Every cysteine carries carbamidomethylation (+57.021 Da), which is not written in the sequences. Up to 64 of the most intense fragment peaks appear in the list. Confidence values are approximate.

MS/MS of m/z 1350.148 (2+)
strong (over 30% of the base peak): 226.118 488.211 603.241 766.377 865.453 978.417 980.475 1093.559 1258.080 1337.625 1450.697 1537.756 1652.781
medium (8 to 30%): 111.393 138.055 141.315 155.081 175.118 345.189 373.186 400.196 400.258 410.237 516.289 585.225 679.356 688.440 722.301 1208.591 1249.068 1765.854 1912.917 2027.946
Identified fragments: PG internal (155.08), y1 (175.12), APG internal (226.12), PGAF internal (373.19), b5 (410.24), PGAFD internal (488.21), y4 (516.29), PGAFDD internal (603.24), y5 (679.36), y6 (766.38), y7 (865.45), y8 (980.48), y9 (1093.56), y10 (1208.59), y22-H2O^2 (1249.07), y22^2 (1258.08), y11 (1337.63), y12 (1450.70), y13 (1537.76), y14 (1652.78), y15 (1765.85), y16 (1912.92), y17 (2027.95)
Candidate: IAPGAFDDFLDSLEDLDVSYNNLR
Chance of being right: 0.99
Modifications: none
Formula: C120H179N29O42
Theoretical neutral mass: 2698.2762 Da
Intensity explained: 85%
Cleavages seen: 17 of 23
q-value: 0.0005
Precursor neutral mass: 2698.281 Da

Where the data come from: The study's record names Mus musculus and Rattus norvegicus. Sample conditions: material: brain plasma membrane-enriched fraction; genotype: TRPC1 knockout; treatment: affinity purification with anti-TRPC1 antibodies (1A+1B); extract: solubilised in ComplexioLyte CL-91. Proteins were digested with trypsin.